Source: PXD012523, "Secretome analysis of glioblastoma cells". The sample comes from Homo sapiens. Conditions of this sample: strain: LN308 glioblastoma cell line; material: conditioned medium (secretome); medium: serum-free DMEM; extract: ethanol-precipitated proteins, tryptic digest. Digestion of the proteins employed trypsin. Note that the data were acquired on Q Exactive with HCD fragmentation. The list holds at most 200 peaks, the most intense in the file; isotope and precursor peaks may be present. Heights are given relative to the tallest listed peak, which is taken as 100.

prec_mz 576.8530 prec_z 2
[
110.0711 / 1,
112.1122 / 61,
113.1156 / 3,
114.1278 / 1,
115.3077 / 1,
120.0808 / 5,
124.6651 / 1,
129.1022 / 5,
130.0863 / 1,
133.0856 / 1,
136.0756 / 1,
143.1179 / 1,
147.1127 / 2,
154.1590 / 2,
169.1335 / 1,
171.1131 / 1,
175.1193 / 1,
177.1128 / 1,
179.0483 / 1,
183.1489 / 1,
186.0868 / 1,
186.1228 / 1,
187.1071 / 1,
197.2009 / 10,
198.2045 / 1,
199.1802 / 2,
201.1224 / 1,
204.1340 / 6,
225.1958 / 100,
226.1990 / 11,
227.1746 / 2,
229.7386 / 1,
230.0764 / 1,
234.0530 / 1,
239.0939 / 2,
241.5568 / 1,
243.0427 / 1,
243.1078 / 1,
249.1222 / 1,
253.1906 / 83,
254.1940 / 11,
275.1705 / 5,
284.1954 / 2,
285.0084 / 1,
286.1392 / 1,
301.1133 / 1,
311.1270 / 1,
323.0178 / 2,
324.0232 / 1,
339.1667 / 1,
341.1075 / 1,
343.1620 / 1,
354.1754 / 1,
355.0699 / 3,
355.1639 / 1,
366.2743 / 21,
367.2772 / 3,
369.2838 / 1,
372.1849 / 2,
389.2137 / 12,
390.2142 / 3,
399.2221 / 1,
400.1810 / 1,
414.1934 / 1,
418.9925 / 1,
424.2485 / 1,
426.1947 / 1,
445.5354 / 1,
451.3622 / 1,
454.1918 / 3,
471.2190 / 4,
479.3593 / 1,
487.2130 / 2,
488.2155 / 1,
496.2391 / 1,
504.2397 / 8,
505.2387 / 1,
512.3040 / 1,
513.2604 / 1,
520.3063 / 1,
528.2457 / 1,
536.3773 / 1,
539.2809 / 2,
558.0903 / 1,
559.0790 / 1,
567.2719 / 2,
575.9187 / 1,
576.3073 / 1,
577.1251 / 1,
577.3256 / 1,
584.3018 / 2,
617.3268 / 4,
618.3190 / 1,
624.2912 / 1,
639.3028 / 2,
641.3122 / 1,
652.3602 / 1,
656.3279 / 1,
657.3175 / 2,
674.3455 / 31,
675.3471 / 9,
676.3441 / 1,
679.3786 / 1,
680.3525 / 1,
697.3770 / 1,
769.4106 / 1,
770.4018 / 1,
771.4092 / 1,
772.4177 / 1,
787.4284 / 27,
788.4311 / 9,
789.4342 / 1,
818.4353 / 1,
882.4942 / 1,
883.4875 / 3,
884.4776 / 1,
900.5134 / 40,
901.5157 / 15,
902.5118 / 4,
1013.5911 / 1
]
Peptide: [Delta:H(2)C(2)]-ILLLGLDNAGK
Confidence: 0.45
Other contenders: [Delta:H(2)C(2)]-ILILGLDNAGK 0.45
Peak identities, taking the likeliest candidate: 225.1958 -> a2, 253.1906 -> b2, 112.1122 -> a1, 900.5134 -> y9, 674.3455 -> y7, 787.4284 -> y8, 366.2743 -> b3, 901.5157 -> y9 M+1, 389.2137 -> y4, 254.1940 -> b2 M+1, 226.1990 -> a2 M+1, 788.4311 -> y8 M+1, 675.3471 -> y7 M+1, 504.2397 -> y5, 204.1340 -> y2, 275.1705 -> y3, 129.1022 -> y1-H2O, 617.3268 -> y6, 902.5118 -> y9 M+2, 113.1156 -> a1 M+1, 367.2772 -> b3 M+1, 883.4875 -> y9-NH3, 390.2142 -> y4 M+1, 657.3175 -> y7-NH3, 199.1802 -> internal LL-CO, 147.1127 -> y1, 284.1954 -> internal LLG, 227.1746 -> internal LL, 487.2130 -> y5-NH3, 372.1849 -> y4-NH3, 770.4018 -> y8-NH3, 1013.5911 -> y10, 789.4342 -> y8 M+2, 536.3773 -> b5, 400.1810 -> internal GLDN, 399.2221 -> internal LGLD, 301.1133 -> internal DNA, 186.1228 -> y2-H2O, 882.4942 -> y9-H2O, 230.0764 -> internal DN, 186.0868 -> internal NA, 130.0863 -> y1-NH3, 286.1392 -> internal GLD, 771.4092 -> y8-NH3 M+1, 143.1179 -> internal LG-CO, 451.3622 -> a4, 187.1071 -> y2-NH3, 505.2387 -> y5 M+1, 343.1620 -> internal LDN, 676.3441 -> y7 M+2, 243.1078 -> internal NAG, 488.2155 -> y5-NH3 M+1, 171.1131 -> internal LG, 479.3593 -> b4, 772.4177 -> y8-NH3 M+2